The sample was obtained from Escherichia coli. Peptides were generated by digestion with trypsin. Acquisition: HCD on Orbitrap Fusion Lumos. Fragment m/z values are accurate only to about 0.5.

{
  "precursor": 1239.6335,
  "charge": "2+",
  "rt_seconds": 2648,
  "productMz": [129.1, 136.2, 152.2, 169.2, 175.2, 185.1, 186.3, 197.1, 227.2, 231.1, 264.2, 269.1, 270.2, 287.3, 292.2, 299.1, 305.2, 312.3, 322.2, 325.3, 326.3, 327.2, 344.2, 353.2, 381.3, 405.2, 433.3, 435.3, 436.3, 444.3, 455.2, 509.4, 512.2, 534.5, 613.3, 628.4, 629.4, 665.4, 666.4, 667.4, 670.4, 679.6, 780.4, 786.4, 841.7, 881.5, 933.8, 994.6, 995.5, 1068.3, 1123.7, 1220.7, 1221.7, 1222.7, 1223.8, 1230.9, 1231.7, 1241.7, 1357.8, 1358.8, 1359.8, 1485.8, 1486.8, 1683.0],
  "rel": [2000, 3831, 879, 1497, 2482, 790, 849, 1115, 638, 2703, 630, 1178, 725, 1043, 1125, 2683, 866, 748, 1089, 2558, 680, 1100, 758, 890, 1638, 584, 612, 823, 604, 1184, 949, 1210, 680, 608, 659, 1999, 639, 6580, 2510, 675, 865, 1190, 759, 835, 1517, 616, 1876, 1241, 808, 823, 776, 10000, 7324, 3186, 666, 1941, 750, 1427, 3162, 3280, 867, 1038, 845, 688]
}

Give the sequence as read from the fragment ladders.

In neutral form, the 2+ precursor at m/z 1239.6335 has a mass of 2477.252 Da.

y ladder (C-terminus first), start = water + proton (19.018):
y1 175.2: +156.2 = R
y2 322.2: +147.0 = F
y3 435.3: +113.1 = L/I
y4 534.5: +99.2 = V
y5 665.4: +130.9 = M
y7 881.5: +216.1 = a gap that fits D + T, or E + S (order open)
y8 994.6: +113.1 = L/I
y9 1123.7: +129.1 = E
y10 1220.7: +97.0 = P
y11 1357.8: +137.1 = H
y12 1485.8: +128.0 = K/Q
Between the last y ion and the whole peptide (MH+): 992.5 = an open gap

Beginning at a proton (1.007), read the b ions from the N-terminus:
b2 327.2: +326.2 = possibly Y + Y
b3 455.2: +128.0 = K/Q
b4 512.2: +57.0 = G
b5 613.3: +101.1 = T

b 613.3 plus y 1485.8 differs from the neutral mass plus two protons by 380.2 = an open gap

So far the sequence reads [326.2](K/Q)GT[380.2](K/Q)HPEL[216.1]MVLFR, with masses in place of the unread parts. I and L are not distinguished.

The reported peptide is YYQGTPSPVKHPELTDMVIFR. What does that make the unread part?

326.2: YY, 326.127 by calculation
380.2: PSPV, 380.206 by calculation
216.1: TD, 216.075 by calculation
Its calculated mass is 2477.241 Da, and the precursor gives 2477.252.

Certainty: 0.99
Fragment matches: y1 = 175.2, a2 = 299.1, y2-NH3 = 305.2, y2 = 322.2, b2 = 327.2, y3 = 435.3, b3 = 455.2, b4 = 512.2, y4 = 534.5, b5 = 613.3, y5 = 665.4, y5+i = 666.4, y11(2+) = 679.6, y14(2+) = 841.7, y7 = 881.5, y16(2+) = 933.8, y8 = 994.6, y8+i = 995.5, y9 = 1123.7, y10 = 1220.7, y10+i = 1221.7, p-H2O(2+) = 1230.9, b11-NH3 = 1241.7, y11 = 1357.8, y11+i = 1358.8, y12 = 1485.8, y12+i = 1486.8